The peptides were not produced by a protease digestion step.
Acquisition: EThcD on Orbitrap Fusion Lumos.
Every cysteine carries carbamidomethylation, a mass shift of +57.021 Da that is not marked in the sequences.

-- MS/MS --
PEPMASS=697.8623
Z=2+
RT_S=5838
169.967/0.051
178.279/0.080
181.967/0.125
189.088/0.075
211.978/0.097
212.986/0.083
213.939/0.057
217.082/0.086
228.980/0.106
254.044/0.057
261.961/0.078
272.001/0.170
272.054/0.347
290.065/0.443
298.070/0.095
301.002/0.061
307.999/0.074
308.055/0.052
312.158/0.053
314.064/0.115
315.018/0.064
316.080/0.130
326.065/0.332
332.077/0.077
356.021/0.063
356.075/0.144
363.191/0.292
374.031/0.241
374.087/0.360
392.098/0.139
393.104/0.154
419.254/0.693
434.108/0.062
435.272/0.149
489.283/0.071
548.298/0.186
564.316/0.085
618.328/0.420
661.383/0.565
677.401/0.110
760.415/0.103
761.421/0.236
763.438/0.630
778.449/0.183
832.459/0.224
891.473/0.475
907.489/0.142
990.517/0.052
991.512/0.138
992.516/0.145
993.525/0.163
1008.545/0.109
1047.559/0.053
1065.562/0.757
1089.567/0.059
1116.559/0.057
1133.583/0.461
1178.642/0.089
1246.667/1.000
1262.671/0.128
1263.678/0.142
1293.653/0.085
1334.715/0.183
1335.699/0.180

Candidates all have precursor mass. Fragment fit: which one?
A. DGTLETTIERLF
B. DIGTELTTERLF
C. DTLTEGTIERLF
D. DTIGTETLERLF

The peptide is DTIGTETLERLF (D). Matched b, y, c and z ions by option: 13 for A, 10 for B, 14 for C and 18 for D.

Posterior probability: 0.99
Fragment ions: 189.088 is a2 | 217.082 is b2 | 312.158 is b3-H2O | 419.254 is z3 | 435.272 is y3 | 548.298 is z4 | 564.316 is y4 | 661.383 is z5 | 677.401 is y5 | 761.421 is y6-NH3 | 763.438 is z6+H | 778.449 is y6 | 891.473 is z7 | 907.489 is y7 | 991.512 is y8-NH3 | 992.516 is z8 | 993.525 is z8+H | 1008.545 is y8 | 1047.559 is y9-H2O | 1065.562 is y9 | 1116.559 is b10 | 1133.583 is c10 | 1178.642 is y10 | 1246.667 is c11 | 1262.671 is y11-NH3 | 1263.678 is z11